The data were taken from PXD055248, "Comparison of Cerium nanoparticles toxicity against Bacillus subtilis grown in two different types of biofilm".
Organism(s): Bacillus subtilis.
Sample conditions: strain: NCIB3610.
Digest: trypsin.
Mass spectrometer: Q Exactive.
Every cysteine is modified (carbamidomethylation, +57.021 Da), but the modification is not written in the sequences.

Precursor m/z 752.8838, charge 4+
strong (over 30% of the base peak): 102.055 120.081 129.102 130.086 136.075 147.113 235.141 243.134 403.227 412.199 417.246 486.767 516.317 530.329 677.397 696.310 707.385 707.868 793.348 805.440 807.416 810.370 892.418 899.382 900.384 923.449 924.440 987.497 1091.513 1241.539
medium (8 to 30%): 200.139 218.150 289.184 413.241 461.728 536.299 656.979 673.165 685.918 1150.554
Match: LPHLQHVFVVGGEAESGTNIINYDEAAK (highly likely, 90%)
Chemical formula: C134H206N36O43
Precursor mass error: +0.7 ppm
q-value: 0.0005
From protein: Acetyl-coenzyme A synthetase (acsA, P39062)
Protein's organism: Bacillus subtilis
Precursor neutral mass: 3007.506 Da
Stretches of unproven order: L1-V7, V10-E13, A14-E15, S16-T18, N19-I20, Y23-E25
Assignments:
immonium E: 102.055
immonium F: 120.081
y1-H2O: 129.102
y1-NH3: 130.086
immonium Y: 136.075
y1: 147.113
y2-H2O: 200.139
y2: 218.150
y3: 289.184
b7++: 413.241
b8++: 486.767
b9++: 536.299
y6: 696.310
b13++: 707.385
y7-NH3: 793.348
b15++: 807.416
y7: 810.370
y8: 923.449
y10: 1150.554